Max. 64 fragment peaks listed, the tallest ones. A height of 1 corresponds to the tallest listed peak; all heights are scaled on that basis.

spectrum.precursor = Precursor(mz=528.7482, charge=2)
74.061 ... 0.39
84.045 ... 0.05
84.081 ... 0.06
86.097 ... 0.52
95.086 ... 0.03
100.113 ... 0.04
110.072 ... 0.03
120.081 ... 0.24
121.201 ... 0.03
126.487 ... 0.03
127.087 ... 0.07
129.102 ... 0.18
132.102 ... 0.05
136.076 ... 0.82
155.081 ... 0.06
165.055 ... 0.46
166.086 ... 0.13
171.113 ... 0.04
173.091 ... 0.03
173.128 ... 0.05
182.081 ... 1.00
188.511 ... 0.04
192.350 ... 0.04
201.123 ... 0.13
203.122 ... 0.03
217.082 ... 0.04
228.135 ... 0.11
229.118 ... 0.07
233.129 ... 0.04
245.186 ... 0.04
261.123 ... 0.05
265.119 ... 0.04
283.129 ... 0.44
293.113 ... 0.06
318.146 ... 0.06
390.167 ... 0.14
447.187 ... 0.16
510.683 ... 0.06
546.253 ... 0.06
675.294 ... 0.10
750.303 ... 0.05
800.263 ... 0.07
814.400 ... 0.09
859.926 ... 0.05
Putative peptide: GPYEVEVTY (confidence 99%)
Mods: none
Chemical formula: C49H69N9O17
Monoisotopic mass: 1055.4811 Da
Precursor error: +0.7 ppm
Bond coverage: 7 of 8
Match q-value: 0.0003
Source protein: Filamin-A (FLNA, P21333)
Location: 1039-1047
Protein's organism: Homo sapiens
Precursor neutral mass: 1055.482 Da
Order not shown by the fragments: G1-P2
Fragment ions: 74.061 Imm-T, 84.045 Imm-E-H2O, 127.087 a2, 136.076 Imm-Y, 155.081 b2, 173.128 int. VT-CO, 182.081 y1, 201.123 int. VT, 229.118 int. EV, 233.129 int. PY-CO, 261.123 int. PY, 265.119 y2-H2O, 283.129 y2, 293.113 int. YE, 318.146 b3, 390.167 int. PYE, 447.187 b4, 546.253 b5, 675.294 b6

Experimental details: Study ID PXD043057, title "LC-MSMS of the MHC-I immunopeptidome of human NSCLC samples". This sample is of Homo sapiens origin. Frozen tumor tissue homogenized in CHAPS lysis buffer; MHC I complexes immunoprecipitated with W6/32 antibody beads, acid-eluted, peptides desalted on C18 stage tips; label-free nanoLC-MS/MS (C18, positive mode) on Q Exactive HF or Orbitrap Exploris 480. Conditions of this sample: material: lung tumor tissue; clinical group: non-small cell lung carcinoma; extract: MHC class I immunoprecipitation (W6/32), eluted peptides. No protease step here; the peptides were measured undigested.